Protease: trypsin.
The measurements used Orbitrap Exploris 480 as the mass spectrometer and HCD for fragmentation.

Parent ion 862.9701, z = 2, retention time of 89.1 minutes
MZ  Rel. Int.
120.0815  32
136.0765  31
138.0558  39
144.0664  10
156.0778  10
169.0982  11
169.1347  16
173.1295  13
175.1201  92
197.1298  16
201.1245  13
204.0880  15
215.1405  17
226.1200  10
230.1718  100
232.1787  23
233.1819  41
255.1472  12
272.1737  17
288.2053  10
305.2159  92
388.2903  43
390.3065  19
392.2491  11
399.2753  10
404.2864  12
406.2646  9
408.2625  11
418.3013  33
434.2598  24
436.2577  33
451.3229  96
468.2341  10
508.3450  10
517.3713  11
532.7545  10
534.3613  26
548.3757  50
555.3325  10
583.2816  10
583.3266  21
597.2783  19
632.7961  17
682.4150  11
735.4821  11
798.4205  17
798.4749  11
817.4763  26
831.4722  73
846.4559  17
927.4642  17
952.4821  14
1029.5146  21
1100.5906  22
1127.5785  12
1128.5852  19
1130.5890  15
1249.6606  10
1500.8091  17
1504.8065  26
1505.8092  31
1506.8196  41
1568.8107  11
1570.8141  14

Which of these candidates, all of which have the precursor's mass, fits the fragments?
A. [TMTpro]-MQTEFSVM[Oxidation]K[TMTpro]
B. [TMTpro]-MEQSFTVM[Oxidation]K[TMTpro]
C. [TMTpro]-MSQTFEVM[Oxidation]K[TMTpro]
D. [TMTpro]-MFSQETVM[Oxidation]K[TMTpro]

Option D, [TMTpro]-MFSQETVM[Oxidation]K[TMTpro]. Compare the matched b and y ions: 3 for A, 5 for B, 3 for C and 7 for D.

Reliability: high, 99%
What each peak is: 120.0815 [imm. F] | 305.2159 [intact tag] | 408.2625 [a1] | 436.2577 [b1] | 451.3229 [y1] | 534.3613 [y2-CH4SO] | 555.3325 [a2] | 583.3266 [b2] | 798.4205 [b4] | 798.4749 [y4] | 927.4642 [b5] | 1127.5785 [b7]